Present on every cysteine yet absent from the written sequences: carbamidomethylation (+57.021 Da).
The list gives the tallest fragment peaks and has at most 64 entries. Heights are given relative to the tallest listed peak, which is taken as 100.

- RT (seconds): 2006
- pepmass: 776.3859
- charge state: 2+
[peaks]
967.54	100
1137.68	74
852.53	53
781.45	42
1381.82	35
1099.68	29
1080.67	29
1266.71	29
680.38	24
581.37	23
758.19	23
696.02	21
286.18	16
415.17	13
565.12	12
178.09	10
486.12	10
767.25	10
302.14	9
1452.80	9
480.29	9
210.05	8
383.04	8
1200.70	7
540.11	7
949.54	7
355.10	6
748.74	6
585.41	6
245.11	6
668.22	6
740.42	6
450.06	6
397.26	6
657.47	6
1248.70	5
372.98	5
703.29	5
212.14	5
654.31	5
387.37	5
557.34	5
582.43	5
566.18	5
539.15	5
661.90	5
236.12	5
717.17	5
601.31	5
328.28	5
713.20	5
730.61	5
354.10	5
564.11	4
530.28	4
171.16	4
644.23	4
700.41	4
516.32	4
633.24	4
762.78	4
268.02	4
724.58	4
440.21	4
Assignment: VADEGLDATVTSFAR, secure
Modifications: none
Formula: C66H106N18O25
Precursor error: -0.3 ppm
Intensity explained: 64%
Precursor neutral mass: 1550.757 Da
Residues the ladder does not order: S12-R15
Marked peaks: 480.29 y4, 581.37 y5, 680.38 y6, 781.45 y7, 852.53 y8, 967.54 y9, 1080.67 y10, 1137.68 y11, 1266.71 y12, 1381.82 y13, 1452.80 y14, 171.16 b2, 286.18 b3, 415.17 b4, 585.41 b6, 700.41 b7, 949.54 y9-H2O, 1248.70 y12-H2O, 397.26 b4-H2O, 387.37 a4, 557.34 a6, 767.25 precursor-H2O^2, 582.43 y5 13C

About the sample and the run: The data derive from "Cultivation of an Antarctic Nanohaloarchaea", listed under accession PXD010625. The study cultivates the Antarctic nanohaloarchaeon Candidatus Nanohaloarchaeum antarcticus and shows it depends on the haloarchaeal host Halorubrum lacusprofundi. Proteomics of an enrichment co-culture rich in the nanohaloarchaeon assessed its metabolic pathways and the very large SPEARE protein. Protein from one culture was separated by gel electrophoresis into molecular-weight slices, and each slice was analysed. Sample conditions: run type: fraction series; organism: Candidatus Nanohaloarchaeum antarcticus with Halorubrum lacusprofundi (enrichment co-culture); material: cells (whole cell protein extract); extract: SDS-PAGE gel slice, in-gel trypsin digest; fraction: gel slice above 315 kDa. Digestion protease: trypsin. Which instrument? Orbitrap Fusion Lumos. Fragment m/z values are accurate only to about 0.5.